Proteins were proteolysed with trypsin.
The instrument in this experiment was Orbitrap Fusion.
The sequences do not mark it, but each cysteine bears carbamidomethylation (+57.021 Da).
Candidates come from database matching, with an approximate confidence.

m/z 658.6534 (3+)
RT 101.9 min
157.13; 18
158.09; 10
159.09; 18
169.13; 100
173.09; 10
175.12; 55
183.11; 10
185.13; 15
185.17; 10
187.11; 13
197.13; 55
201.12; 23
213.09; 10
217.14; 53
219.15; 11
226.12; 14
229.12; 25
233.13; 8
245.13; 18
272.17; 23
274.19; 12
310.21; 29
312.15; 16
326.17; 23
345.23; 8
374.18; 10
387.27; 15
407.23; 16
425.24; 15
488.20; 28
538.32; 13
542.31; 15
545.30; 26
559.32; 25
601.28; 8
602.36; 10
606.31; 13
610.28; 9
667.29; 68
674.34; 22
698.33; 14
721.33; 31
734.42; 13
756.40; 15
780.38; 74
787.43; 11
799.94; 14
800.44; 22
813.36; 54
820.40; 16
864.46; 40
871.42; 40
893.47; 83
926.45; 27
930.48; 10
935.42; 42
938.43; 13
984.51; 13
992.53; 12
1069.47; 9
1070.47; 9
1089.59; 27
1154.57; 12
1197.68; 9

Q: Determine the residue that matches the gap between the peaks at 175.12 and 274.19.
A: The gap amounts to 99.07; the matching residue is valine (V) at residue mass 99.07.

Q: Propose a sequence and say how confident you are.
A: DKEDPIDILDVDNM[+15.9949]AVR
Chance of being right: 0.99

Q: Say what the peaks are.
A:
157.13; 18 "?"
158.09; 10 "y1-NH3"
159.09; 18 "?"
169.13; 100 "?"
173.09; 10 "?"
175.12; 55 "y1"
183.11; 10 "?"
185.13; 15 "?"
185.17; 10 "?"
187.11; 13 "?"
197.13; 55 "?"
201.12; 23 "?"
213.09; 10 "?"
217.14; 53 "?"
219.15; 11 "?"
226.12; 14 "b2-H2O"
229.12; 25 "?"
233.13; 8 "?"
245.13; 18 "?"
272.17; 23 "?"
274.19; 12 "y2"
310.21; 29 "?"
312.15; 16 "?"
326.17; 23 "?"
345.23; 8 "y3"
374.18; 10 "?"
387.27; 15 "?"
407.23; 16 "?"
425.24; 15 "?"
488.20; 28 "b4"
538.32; 13 "?"
542.31; 15 "y5-CH4SO"
545.30; 26 "?"
559.32; 25 "?"
601.28; 8 "?"
602.36; 10 "?"
606.31; 13 "y5"
610.28; 9 "?"
667.29; 68 "?"
674.34; 22 "?"
698.33; 14 "b6"
721.33; 31 "y6"
734.42; 13 "?"
756.40; 15 "y7-CH4SO"
780.38; 74 "?"
787.43; 11 "?"
799.94; 14 "?"
800.44; 22 "?"
813.36; 54 "b7"
820.40; 16 "y7"
864.46; 40 "?"
871.42; 40 "y8-CH4SO"
893.47; 83 "?"
926.45; 27 "b8"
930.48; 10 "?"
935.42; 42 "y8"
938.43; 13 "?"
984.51; 13 "y9-CH4SO"
992.53; 12 "?"
1069.47; 9 "?"
1070.47; 9 "?"
1089.59; 27 "?"
1154.57; 12 "b10"
1197.68; 9 "?"
Likely also present: IDPVILGCFQR, charge 2, m/z 659.35; its peaks: b2 229.12, b3 326.17, b4 425.24, b5 538.32, y4 610.28, y5 667.29, y6 780.38, y7 893.47, y8 992.53, y9 1089.59